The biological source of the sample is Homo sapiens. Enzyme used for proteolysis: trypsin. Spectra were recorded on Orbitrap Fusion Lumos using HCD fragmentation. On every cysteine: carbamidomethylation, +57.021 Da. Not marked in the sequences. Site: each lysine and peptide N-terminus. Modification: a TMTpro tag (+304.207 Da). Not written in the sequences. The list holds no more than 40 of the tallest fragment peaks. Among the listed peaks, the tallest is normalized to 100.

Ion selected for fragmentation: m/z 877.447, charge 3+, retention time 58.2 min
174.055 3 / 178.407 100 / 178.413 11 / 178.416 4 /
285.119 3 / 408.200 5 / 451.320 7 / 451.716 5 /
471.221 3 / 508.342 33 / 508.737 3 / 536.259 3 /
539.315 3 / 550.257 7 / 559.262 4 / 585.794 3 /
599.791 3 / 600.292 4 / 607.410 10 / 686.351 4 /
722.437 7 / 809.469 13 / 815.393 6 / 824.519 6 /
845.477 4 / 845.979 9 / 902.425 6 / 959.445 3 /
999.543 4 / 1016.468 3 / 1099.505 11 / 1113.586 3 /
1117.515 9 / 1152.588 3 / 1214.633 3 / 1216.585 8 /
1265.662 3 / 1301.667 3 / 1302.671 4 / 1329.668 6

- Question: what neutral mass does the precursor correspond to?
  The neutral mass is 2629.319 Da, from (m/z − 1.00728) × 3.

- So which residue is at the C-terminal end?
  K (lysine).

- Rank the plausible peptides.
  SFM(ox)ESGGTVLSTNW(kyn)SDVGK 90%

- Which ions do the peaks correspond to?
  [(451.32, "y1"), (508.34, "y2"), (539.32, "b2"), (607.41, "y3"), (686.35, "b3"), (722.44, "y4"), (809.47, "y5"), (815.39, "b4"), (902.43, "b5"), (959.45, "b6"), (999.54, "y6"), (1016.47, "b7"), (1099.51, "b8-H2O"), (1113.59, "y7"), (1117.52, "b8"), (1152.59, "b9-CH4SO"), (1214.63, "y8"), (1216.59, "b9"), (1265.66, "b10-CH4SO"), (1301.67, "y9"), (1302.67, "y9 M+1"), (1329.67, "b10")]